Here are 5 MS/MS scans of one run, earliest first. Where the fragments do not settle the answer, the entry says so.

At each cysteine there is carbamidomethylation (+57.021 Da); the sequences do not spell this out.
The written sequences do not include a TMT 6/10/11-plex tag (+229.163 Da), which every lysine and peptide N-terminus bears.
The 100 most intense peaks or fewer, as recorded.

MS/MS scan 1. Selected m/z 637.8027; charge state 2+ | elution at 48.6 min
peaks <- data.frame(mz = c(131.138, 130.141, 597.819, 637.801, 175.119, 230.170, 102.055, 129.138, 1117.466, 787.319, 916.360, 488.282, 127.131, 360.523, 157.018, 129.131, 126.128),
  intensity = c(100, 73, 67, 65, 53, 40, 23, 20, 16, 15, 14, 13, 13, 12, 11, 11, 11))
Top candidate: AQY[Phospho]DELAR (0.90)
Fragment assignments: 102.055: immonium E | 126.128: tag reporter | 127.131: tag reporter | 129.131: tag reporter | 129.138: tag reporter | 130.141: tag reporter | 131.138: tag reporter | 175.119: y1 | 230.170: cleaved tag | 488.282: y4 | 637.801: parent^2 | 787.319: b4 | 916.360: b5

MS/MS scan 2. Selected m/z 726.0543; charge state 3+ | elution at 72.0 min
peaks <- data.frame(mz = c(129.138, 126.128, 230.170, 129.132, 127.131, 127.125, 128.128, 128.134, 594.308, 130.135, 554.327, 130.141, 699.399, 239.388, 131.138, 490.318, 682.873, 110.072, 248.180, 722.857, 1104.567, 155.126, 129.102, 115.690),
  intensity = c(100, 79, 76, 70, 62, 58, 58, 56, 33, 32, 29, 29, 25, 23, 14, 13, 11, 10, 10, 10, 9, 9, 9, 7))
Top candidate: EKY[Phospho]IDQEELNK (0.90)
Fragment assignments: 126.128: tag reporter | 127.125: tag reporter | 127.131: tag reporter | 128.128: tag reporter | 128.134: tag reporter | 129.132: tag reporter | 129.138: tag reporter | 130.135: tag reporter | 130.141: tag reporter | 131.138: tag reporter | 230.170: cleaved tag | 490.318: y2 | 594.308: b5^2 | 722.857: b7^2 | 1104.567: y7

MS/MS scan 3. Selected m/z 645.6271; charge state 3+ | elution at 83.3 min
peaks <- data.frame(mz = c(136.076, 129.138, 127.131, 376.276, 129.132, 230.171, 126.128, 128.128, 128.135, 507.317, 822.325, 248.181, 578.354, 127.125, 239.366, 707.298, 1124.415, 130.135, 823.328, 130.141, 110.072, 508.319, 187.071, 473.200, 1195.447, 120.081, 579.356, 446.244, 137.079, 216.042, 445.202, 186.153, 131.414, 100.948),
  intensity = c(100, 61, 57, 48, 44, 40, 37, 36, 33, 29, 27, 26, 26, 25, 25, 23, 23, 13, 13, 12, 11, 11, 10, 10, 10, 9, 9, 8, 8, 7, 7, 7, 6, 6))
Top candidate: Y[Phospho]YADGEDAYAMK (0.75); or YY[Phospho]ADGEDAYAMK (0.20)
Too few site-determining ions to place the modification firmly.
Fragment assignments for the leading candidate: 126.128: tag reporter | 127.125: tag reporter | 127.131: tag reporter | 128.128: tag reporter | 128.135: tag reporter | 129.132: tag reporter | 129.138: tag reporter | 130.135: tag reporter | 130.141: tag reporter | 136.076: immonium Y | 137.079: immonium Y 13C | 187.071: AD internal | 216.042: immonium Y(ph) | 230.171: cleaved tag | 376.276: y1 | 445.202: a1 | 473.200: b1 | 507.317: y2 | 508.319: y2 13C | 578.354: y3 | 579.356: y3 13C | 707.298: b3 | 822.325: b4 | 823.328: b4 13C

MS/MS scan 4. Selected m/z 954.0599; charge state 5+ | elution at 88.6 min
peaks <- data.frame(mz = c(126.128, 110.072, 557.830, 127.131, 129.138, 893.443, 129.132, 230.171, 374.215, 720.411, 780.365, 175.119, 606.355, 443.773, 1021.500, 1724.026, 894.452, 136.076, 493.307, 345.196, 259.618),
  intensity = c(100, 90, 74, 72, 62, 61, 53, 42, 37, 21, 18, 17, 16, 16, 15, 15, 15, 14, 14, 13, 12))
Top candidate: DKPSVEPVEEYDY[Phospho]EDLKESSNSVSNHQLSGFDQAR (0.40); or DKPSVEPVEEY[Phospho]DYEDLKESSNSVSNHQLSGFDQAR (0.25); or DKPSVEPVEEYDYEDLKESSNSVS[Phospho]NHQLSGFDQAR (0.05); or DKPSVEPVEEYDYEDLKESSNS[Phospho]VSNHQLSGFDQAR (0.05)
Too few site-determining ions to place the modification firmly.
Fragment assignments for the leading candidate: 110.072: immonium H | 126.128: tag reporter | 127.131: tag reporter | 129.132: tag reporter | 129.138: tag reporter | 136.076: immonium Y | 175.119: y1 | 230.171: cleaved tag | 345.196: b1 | 374.215: y3 | 443.773: b4^2 | 493.307: b5^2 | 557.830: b6^2 | 606.355: b7^2 | 720.411: b9^2 | 780.365: y7 | 893.443: y8 | 894.452: y8 13C | 1021.500: y9

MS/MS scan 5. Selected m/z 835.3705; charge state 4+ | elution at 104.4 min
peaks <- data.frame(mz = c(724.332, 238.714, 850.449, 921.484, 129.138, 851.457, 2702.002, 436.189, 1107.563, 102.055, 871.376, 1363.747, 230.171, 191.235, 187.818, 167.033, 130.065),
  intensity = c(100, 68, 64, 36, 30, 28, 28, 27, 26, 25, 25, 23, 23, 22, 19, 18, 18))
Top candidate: SYEDM[Oxidation]IGEEVPSDQY[Phospho]YWAPLAQHER (0.35); or SYEDM[Oxidation]IGEEVPSDQYY[Phospho]WAPLAQHER (0.15); or SYEDM[Oxidation]IGEEVPS[Phospho]DQYYWAPLAQHER (0.05)
Too few site-determining ions to place the modification firmly.
Fragment assignments for the leading candidate: 102.055: immonium E | 129.138: tag reporter | 230.171: cleaved tag | 724.332: b4 | 850.449: y7 | 851.457: y7 13C | 921.484: y8 | 1107.563: y9

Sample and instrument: The sample originates from Homo sapiens. The sample: material: epithelial cells; health: HER2-positive breast cancer; extract: phosphotyrosine immunoprecipitation and IMAC phosphopeptide enrichment. Digestion protease: trypsin. Run on Q Exactive, fragmented with HCD.